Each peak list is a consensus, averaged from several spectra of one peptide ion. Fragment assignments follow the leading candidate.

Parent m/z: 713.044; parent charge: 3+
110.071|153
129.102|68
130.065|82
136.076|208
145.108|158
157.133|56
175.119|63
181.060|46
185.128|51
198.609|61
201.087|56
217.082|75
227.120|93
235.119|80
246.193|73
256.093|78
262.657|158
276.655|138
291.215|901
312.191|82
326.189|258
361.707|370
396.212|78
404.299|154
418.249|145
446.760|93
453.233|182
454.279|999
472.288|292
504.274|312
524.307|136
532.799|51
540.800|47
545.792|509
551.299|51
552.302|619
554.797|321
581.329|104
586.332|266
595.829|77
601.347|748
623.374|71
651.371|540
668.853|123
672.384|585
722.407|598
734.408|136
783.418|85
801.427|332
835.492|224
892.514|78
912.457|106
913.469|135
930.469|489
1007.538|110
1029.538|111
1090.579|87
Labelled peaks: {"110.07": "imm(H)", "136.08": "imm(Y)", "145.11": "tag ion", "157.13": "internal AL-28", "185.13": "internal AL", "198.61": "b2^2", "201.09": "internal EA", "217.08": "internal DT", "227.12": "b3^2", "276.66": "b4^2", "291.22": "y1", "326.19": "b5^2", "361.71": "b6^2", "396.21": "b2", "418.25": "b7^2", "446.76": "b8^2", "453.23": "b3", "454.28": "y2", "504.27": "b9^2", "524.31": "a4", "545.79": "b10-18^2", "552.30": "b4", "554.80": "b10^2", "601.35": "y3", "623.37": "a5", "651.37": "b5", "668.85": "b12^2", "672.38": "y4", "722.41": "b6", "783.42": "y5-18", "801.43": "y5", "835.49": "b7", "892.51": "b8", "912.46": "y6-18", "930.47": "y6", "1007.54": "b9", "1029.54": "y7", "1090.58": "b10-18"}
Best hit: [+144.1021]-NHGVVALGDTVEEAFYK[+144.1021] [0.99]
Monoisotopic mass: 2136.1095 Da; Cleavages seen: 15 of 16; Stretches of unproven order: N1-H2

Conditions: The sample analysed here came from Plasmodium falciparum. Fragment ions were generated by HCD.